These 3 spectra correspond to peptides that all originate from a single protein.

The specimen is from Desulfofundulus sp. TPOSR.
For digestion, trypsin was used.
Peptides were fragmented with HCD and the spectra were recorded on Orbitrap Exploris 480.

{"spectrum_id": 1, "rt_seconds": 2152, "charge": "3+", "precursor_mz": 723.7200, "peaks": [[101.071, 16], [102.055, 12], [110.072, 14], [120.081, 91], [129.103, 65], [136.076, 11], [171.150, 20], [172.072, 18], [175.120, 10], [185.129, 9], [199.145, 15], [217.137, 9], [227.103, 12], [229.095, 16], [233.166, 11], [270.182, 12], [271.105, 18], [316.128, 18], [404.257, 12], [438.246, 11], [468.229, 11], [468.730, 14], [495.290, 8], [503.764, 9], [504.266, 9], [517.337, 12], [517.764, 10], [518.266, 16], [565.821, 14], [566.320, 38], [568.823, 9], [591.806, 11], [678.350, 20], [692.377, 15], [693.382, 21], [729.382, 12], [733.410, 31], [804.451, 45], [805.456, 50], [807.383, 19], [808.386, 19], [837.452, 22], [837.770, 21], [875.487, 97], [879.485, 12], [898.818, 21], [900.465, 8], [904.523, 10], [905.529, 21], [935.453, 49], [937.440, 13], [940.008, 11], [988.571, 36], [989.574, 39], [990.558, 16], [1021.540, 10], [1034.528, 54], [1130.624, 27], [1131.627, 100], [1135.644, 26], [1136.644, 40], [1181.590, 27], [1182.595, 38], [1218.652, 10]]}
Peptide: KYGESLEQVFIAASELKEK 0.99
What each peak is: 101.071 [imm. Q], 102.055 [imm. E], 120.081 [imm. F], 129.103 [y1-18], 136.076 [imm. Y], 438.246 [y8^2], 468.229 [b8^2], 517.337 [y4], 517.764 [b9^2], 678.350 [b6], 733.410 [y6], 804.451 [y7], 875.487 [y8], 935.453 [b8], 988.571 [y9], 989.574 [y9 iso1], 1034.528 [b9], 1135.644 [y10], 1181.590 [b10], 1182.595 [b10 iso1]

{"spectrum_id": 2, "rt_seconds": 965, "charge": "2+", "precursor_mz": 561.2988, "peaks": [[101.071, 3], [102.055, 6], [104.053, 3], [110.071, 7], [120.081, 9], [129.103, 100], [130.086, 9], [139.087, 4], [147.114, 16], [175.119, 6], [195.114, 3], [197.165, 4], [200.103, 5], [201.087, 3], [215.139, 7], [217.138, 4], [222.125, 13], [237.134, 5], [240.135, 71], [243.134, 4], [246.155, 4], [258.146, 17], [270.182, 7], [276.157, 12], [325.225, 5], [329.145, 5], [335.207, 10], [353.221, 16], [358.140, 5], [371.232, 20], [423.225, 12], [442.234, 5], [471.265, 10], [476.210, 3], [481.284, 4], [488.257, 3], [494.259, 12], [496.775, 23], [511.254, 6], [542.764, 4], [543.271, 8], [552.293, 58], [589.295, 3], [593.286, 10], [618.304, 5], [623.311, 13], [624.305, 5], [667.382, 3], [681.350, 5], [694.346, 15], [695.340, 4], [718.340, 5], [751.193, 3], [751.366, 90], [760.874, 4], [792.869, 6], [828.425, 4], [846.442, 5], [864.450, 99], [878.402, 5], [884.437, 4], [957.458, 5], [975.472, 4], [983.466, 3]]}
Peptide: EKLGAEAFEK 0.99
What each peak is: 102.055 [a1], 120.081 [imm. F], 129.103 [y1-18], 130.086 [y1-17], 147.114 [y1], 201.087 [int. AE], 240.135 [b2-18], 258.146 [b2], 276.157 [y2], 329.145 [int. GAEA], 353.221 [b3-18], 371.232 [b3], 423.225 [y3], 481.284 [b5-18], 488.257 [y9-17^2], 494.259 [y4], 496.775 [y9^2], 552.293 [prec-18^2], 623.311 [y5], 681.350 [b7-18], 694.346 [y6], 751.366 [y7], 828.425 [b8-18], 846.442 [b8], 864.450 [y8], 957.458 [b9-18], 975.472 [b9]

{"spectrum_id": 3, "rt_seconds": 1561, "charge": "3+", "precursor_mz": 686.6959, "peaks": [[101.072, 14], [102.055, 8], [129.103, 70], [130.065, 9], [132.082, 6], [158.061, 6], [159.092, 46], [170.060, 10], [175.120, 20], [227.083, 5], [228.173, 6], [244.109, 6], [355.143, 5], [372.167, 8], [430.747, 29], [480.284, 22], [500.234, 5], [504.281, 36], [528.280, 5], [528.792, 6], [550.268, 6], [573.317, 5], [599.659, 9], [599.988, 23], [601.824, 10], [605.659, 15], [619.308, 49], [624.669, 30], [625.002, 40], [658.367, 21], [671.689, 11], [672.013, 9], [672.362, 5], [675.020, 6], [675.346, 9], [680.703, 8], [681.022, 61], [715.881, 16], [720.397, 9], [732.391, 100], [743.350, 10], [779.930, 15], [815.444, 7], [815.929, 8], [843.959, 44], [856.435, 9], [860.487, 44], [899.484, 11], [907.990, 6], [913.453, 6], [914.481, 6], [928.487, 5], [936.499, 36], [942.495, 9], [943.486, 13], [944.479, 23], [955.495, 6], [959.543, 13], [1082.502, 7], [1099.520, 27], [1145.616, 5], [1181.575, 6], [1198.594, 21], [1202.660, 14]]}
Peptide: WGQGAKDIGGEVKLDSLER 0.99
What each peak is: 101.072 [imm. Q], 102.055 [imm. E], 159.092 [imm. W], 175.120 [y1], 228.173 [int. VK], 244.109 [b2], 355.143 [b3-17], 372.167 [b3], 430.747 [y7^2], 480.284 [y8^2], 500.234 [b5], 504.281 [y4], 550.268 [b11^2], 573.317 [y10^2], 601.824 [y11^2], 605.659 [y17^3], 619.308 [y5], 624.669 [y18^3], 625.002 [y18^3 iso1], 658.367 [y12^2], 681.022 [prec-17^3], 715.881 [y13^2], 720.397 [b14^2], 732.391 [y6], 743.350 [b7], 779.930 [y14^2], 815.444 [y15^2], 843.959 [y16^2], 856.435 [b8], 860.487 [y7], 899.484 [y17-17^2], 907.990 [y17^2], 913.453 [b9], 936.499 [y18^2], 1082.502 [b11-17], 1099.520 [b11], 1145.616 [y10], 1181.575 [b12-17], 1198.594 [b12]

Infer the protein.
Glutamate synthase domain-containing protein 2 (SAMN02745219_02632, A0A1M6JKA8, Desulfofundulus thermosubterraneus).

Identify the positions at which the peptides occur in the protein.
WGQGAKDIGGEVKLDSLER (221-239), KYGESLEQVFIAASELKEK (432-450), EKLGAEAFEK (449-458).

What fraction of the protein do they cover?
Residue count: 46 covered of 526 total (9%).